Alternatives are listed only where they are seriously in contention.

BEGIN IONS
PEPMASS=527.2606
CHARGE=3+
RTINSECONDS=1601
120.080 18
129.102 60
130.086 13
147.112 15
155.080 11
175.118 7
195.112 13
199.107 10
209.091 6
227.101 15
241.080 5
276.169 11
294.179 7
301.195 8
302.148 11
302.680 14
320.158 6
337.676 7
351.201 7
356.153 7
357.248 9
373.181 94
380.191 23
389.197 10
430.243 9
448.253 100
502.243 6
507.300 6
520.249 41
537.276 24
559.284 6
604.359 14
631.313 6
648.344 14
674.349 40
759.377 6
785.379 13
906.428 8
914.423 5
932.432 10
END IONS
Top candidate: RTDFKEEPEPGFK
Certainty: confident, 99%
Other contenders: none found
PTMs: none
Molecular formula: C71H106N18O23
Monoisotopic mass: 1578.7678 Da
Mass error: -5.0 ppm
Matched intensity: 85%
Bond coverage: 10 of 12
Neutral mass: 1578.760 Da
Order not shown by the fragments: R1-D3
Fragment ions: imm(F) at 120.080 | y1-18 at 129.102 | y1-17 at 130.086 | y1 at 147.112 | PG internal at 155.080 | EP-28 internal at 199.107 | EP-18 internal at 209.091 | EP internal at 227.101 | y2-18 at 276.169 | y2 at 294.179 | PGF internal at 302.148 | y6^2 at 337.676 | y3 at 351.201 | b3-17 at 356.153 | b3 at 373.181 | b6-18^2 at 380.191 | b6^2 at 389.197 | y4-18 at 430.243 | y4 at 448.253 | b8^2 at 502.243 | b4 at 520.249 | y5-18 at 559.284 | b5-17 at 631.313 | b5 at 648.344 | y6 at 674.349 | b6-18 at 759.377 | y7-18 at 785.379 | b7 at 906.428 | y8-18 at 914.423 | y8 at 932.432

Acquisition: The sample was prepared from Homo sapiens. These are HCD spectra.